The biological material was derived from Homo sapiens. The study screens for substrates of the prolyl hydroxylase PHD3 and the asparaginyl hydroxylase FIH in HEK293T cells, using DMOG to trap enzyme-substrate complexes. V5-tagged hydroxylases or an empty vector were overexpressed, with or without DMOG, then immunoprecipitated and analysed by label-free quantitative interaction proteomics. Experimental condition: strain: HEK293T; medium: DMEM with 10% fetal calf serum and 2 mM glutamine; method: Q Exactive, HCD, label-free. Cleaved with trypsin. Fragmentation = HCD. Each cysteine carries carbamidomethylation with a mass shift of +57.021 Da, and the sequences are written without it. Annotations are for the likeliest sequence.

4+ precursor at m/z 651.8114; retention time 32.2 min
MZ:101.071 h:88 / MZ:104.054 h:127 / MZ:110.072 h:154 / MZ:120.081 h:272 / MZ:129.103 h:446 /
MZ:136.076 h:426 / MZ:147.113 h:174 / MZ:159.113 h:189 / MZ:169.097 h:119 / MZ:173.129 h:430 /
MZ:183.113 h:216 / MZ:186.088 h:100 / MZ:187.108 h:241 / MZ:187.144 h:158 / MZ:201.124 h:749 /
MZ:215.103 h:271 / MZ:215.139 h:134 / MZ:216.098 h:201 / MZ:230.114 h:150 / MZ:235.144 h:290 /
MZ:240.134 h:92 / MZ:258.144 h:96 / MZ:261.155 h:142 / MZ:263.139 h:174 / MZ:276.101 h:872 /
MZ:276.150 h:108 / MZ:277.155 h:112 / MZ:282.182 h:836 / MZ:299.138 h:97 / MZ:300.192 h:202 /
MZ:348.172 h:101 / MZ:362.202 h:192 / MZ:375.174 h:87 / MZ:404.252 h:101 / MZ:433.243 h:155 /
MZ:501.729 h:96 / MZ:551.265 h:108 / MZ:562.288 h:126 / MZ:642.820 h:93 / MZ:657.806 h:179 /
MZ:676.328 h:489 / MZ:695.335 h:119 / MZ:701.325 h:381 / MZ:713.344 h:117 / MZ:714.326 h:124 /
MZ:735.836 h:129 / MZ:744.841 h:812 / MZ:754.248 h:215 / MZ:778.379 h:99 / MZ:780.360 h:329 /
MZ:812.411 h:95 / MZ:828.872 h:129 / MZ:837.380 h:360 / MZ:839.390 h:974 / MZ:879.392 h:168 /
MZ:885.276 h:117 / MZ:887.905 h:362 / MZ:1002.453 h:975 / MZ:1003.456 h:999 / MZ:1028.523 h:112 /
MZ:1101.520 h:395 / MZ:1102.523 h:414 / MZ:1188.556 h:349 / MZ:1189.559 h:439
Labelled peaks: 147.113 [y1]; 404.252 [y3]; 778.379 [y6]; 1028.523 [y8]; 657.806 [y11^2]; 701.325 [y12^2]; 744.841 [y13^2]; 780.360 [y14^2]; 837.380 [y15^2]; 887.905 [y16^2]; 215.103 [b2]; 129.103 [y1-18]; 258.144 [y2-18]; 735.836 [y13-18^2]; 828.872 [y15-17^2]; 879.392 [y16-17^2]; 713.344 [b7-18]; 714.326 [b7-17]; 812.411 [b8-18]; 187.108 [a2]; 300.192 [a3]; 101.071 [immonium Q]; 104.054 [immonium M]; 110.072 [immonium H]
Best candidate: VDLTQSSVTNASSGNDHLNMEKEK - 90%
Modifications: none | Calculated monoisotopic mass: 2603.2133 Da | Mass error: +1.2 ppm | Protein match: Probable JmjC domain-containing histone demethylation protein 2C (JMJD1C, Q15652) | Position in protein: 572-595 | Protein's organism: Homo sapiens | Measured neutral mass: 2603.216 Da